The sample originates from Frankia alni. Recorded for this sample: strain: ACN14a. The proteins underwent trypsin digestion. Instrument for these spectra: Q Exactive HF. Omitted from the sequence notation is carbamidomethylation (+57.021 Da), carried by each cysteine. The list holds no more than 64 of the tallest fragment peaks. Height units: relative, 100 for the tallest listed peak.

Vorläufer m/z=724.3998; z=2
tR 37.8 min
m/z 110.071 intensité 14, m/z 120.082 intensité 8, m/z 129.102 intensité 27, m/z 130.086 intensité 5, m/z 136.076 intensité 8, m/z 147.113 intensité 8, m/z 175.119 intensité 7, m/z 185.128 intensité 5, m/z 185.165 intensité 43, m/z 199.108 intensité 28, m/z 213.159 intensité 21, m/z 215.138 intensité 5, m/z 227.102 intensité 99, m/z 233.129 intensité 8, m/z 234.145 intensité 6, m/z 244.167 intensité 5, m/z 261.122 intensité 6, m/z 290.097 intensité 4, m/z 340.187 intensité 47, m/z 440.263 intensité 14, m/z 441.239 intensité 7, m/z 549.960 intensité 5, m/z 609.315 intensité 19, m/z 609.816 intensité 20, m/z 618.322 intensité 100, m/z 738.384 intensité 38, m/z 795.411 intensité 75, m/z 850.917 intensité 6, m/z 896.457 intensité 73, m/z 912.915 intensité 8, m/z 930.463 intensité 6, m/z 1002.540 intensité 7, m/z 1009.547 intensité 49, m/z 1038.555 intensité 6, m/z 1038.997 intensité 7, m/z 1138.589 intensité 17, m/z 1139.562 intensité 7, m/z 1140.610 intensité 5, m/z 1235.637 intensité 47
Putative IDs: {"IVPELTGPNSPAPR": 0.99}
Monoisotopic mass: 1446.7831 Da; Precursor mass error: +1.4 ppm; Neutral mass: 1446.785 Da; Order not shown by the fragments: I1-V2, P8-S10, P11-P13
Explained peaks: 175.119 -> y1; 440.263 -> y4; 738.384 -> y7; 795.411 -> y8; 896.457 -> y9; 1009.547 -> y10; 1138.589 -> y11; 1235.637 -> y12; 618.322 -> y12^2; 213.159 -> b2; 609.315 -> y12-H2O^2; 185.165 -> a2; 199.108 -> internal PE-CO; 215.138 -> internal LT; 227.102 -> internal PE; 340.187 -> internal PEL; 609.816 -> y12-H2O^2 13C